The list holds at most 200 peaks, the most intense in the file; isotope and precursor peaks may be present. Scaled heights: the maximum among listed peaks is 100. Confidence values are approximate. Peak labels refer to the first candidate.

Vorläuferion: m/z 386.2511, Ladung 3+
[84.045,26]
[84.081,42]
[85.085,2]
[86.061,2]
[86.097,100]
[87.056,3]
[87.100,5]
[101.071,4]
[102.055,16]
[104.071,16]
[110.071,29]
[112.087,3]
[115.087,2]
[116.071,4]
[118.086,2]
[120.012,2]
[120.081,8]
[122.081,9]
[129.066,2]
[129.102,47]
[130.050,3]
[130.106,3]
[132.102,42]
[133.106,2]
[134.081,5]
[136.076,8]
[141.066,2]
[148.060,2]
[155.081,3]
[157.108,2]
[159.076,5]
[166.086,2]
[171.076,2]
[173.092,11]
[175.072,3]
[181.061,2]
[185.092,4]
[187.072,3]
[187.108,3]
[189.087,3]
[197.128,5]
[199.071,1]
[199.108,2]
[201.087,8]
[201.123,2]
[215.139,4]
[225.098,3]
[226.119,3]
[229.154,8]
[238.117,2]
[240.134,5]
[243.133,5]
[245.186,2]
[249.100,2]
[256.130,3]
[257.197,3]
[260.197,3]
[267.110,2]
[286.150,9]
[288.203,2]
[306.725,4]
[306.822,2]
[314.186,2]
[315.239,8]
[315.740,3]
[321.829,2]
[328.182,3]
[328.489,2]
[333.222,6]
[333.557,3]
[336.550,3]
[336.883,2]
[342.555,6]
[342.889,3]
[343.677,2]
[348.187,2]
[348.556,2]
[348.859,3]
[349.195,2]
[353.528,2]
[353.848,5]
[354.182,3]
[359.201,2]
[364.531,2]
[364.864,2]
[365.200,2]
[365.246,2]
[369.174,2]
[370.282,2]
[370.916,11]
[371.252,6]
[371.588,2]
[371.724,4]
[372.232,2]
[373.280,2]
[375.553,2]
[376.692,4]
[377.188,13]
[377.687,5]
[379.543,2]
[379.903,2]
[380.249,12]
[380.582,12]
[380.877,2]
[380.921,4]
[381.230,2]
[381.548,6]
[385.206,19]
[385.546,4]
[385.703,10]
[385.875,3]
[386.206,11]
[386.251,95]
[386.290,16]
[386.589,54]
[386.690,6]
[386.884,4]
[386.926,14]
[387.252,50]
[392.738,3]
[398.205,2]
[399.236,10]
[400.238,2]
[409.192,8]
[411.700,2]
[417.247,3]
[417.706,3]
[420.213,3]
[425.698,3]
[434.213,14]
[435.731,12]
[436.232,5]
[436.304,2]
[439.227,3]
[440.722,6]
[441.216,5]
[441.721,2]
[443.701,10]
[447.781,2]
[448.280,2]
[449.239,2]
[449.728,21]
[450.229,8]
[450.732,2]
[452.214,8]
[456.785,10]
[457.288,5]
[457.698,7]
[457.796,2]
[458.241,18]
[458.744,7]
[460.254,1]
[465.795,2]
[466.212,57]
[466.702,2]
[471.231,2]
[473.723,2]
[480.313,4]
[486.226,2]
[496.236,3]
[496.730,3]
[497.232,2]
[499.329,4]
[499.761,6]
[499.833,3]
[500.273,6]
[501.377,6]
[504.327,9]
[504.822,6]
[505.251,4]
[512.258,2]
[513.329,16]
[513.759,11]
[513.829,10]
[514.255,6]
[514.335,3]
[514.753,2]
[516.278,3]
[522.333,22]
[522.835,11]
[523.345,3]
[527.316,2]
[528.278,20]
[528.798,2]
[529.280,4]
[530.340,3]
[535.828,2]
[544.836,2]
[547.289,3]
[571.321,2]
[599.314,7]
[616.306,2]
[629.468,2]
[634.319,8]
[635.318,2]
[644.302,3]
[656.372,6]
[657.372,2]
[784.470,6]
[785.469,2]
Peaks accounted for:
86.097	L/I immonium
386.251	precursor+++
386.589	precursor+++ isotope
84.081	K-NH3 immonium
132.102	y1+
84.045	E-H2O immonium
528.278	b4+
102.055	E immonium
513.329	b8++
386.926	precursor+++ 2nd isotope
380.582	precursor-H2O+++ isotope
380.249	precursor-H2O+++
513.829	b8++ isotope
456.785	b7++
399.236	b3+
286.150	b2+
504.327	b8-H2O++
315.239	y5++
500.273	internal ELEK
656.372	b5+
784.470	b6+
501.377	y4+
87.100	L/I immonium isotope
457.288	b7++ isotope
529.280	b4+ isotope
306.725	y5-NH3++
392.738	b6++
112.087	R-NH3 immonium
315.740	y5++ isotope
514.335	internal EKKK
256.130	b4-NH3++
785.469	b6+ isotope
400.238	b3+ isotope
85.085	K-NH3 immonium isotope
245.186	y2+
629.468	y5+
657.372	b5+ isotope
370.282	internal KKI
373.280	y3+
133.106	y1+ isotope
436.304	y7++
447.781	b7-H2O++
Candidate sequences:
1) RELEKKKIL: 0.95
Elemental formula: C52H97N15O14
Theoretical neutral mass: 1155.7339 Da
Share of listed intensity explained: 40%
Backbone bonds with an ion: 7 of 8
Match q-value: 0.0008
Protein's organism: Homo sapiens
Order not shown by the fragments: R1-E2

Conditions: Sample: Homo sapiens. The peptides were not produced by a protease digestion step. MS/MS on Q Exactive, fragmentation by HCD.